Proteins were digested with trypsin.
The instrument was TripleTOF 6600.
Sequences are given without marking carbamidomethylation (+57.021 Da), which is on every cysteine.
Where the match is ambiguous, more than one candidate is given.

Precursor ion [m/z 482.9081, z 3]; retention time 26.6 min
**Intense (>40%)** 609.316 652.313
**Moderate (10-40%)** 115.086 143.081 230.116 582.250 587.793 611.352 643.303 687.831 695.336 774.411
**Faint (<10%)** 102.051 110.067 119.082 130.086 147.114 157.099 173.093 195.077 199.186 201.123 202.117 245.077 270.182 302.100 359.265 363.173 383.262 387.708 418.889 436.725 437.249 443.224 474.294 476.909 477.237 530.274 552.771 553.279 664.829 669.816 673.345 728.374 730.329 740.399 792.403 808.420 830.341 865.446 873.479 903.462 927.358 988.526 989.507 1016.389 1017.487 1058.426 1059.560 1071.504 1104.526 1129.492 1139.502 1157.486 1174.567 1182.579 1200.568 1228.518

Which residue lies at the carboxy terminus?
The residue is lysine (K).

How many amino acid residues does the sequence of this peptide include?
Residues: 12.

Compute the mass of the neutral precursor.
The calculation (m/z − 1.00728) × 3 returns 1445.702 Da.

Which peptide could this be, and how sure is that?
TQISNYHDLLDK
Probability: 0.90
Not ruled out: nothing close

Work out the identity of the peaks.
130.086: y1-NH3; 147.114: y1; 202.117: a2; 230.116: b2; 443.224: y7-H2O^2+; 476.909: precursor-H2O^3+; 477.237: precursor-NH3^3+; 552.771: y9^2+; 609.316: y10^2+; 664.829: y11-NH3^2+; 673.345: y11^2+; 740.399: y6; 903.462: y7; 1104.526: y9

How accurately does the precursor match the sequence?
Taking 482.9123 as the calculated m/z, the error equals -8.7 ppm.

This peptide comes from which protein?
Putative GPI-anchored protein (CEY00_Acc09482, A0A2R6RBI5), residues 87 to 98.

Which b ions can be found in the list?
b2.